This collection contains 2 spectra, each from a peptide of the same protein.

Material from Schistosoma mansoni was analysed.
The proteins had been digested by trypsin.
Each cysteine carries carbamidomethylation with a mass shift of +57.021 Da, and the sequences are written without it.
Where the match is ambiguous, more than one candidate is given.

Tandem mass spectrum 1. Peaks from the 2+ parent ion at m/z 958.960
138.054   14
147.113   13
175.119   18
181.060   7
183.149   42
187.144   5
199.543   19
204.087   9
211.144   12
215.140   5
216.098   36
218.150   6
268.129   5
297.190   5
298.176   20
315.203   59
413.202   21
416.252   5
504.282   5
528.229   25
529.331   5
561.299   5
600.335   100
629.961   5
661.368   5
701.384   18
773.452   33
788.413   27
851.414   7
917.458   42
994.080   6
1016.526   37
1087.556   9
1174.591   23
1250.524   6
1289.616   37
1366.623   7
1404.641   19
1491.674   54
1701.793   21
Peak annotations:
147.113: y(1)
183.149: int PL-CO
211.144: int PL
216.098: b(2)
218.150: y(2)
297.190: y(3)-H2O
298.176: y(3)-NH3
315.203: y(3)
413.202: int PLSN[+0.9840]
416.252: y(4)
528.229: int PLSN[+0.9840]D
600.335: y(6)
701.384: y(7)
788.413: y(8)
851.414: y(17)++
917.458: y(9)
1016.526: y(10)
1087.556: y(11)
1174.591: y(12)
1289.616: y(13)
1404.641: y(14)
1491.674: y(15)
Interpretation: SQPLSN[+0.9840]DSAVESTPSTPAK
Estimated confidence: confident
Not ruled out: none

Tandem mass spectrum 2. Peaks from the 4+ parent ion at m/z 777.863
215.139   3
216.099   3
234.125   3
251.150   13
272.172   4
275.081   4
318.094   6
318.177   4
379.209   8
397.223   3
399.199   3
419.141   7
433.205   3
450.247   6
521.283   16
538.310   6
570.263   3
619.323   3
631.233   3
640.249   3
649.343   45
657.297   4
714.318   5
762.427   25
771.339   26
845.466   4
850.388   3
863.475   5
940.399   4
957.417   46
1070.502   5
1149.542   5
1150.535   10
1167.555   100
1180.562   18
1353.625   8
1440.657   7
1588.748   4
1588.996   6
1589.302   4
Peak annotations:
215.139: int IT
216.099: int TN
251.150: b(2)
275.081: int NC
318.094: int SDD
318.177: y(3)
379.209: b(3)
397.223: int WPI
399.199: int QAAQ
419.141: int TSDD
433.205: y(4)
450.247: b(4)
521.283: b(5)
570.263: y(5)
649.343: b(6)
657.297: y(6)
714.318: y(7)
762.427: b(7)
771.339: y(8)
845.466: b(8)-H2O
863.475: b(8)
940.399: y(9)-NH3
957.417: y(9)
1070.502: y(10)
1149.542: y(11)-H2O
1150.535: y(11)-NH3
1167.555: y(11)
1180.562: b(11)
1353.625: y(12)
1440.657: y(13)
Interpretation: LHQAAQITSDDITNCSWPIWGGSHN[+0.9840]GNK
Estimated confidence: fairly confident
Not ruled out: none

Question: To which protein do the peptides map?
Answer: LLGL domain-containing protein (A0A5K4FD99).

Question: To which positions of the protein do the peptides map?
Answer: SQPLSNDSAVESTPSTPAK (290-308), LHQAAQITSDDITNCSWPIWGGSHNGNK (557-584).

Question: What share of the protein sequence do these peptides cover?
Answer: The peptides cover 47 of the 1431 residues, i.e. 3%.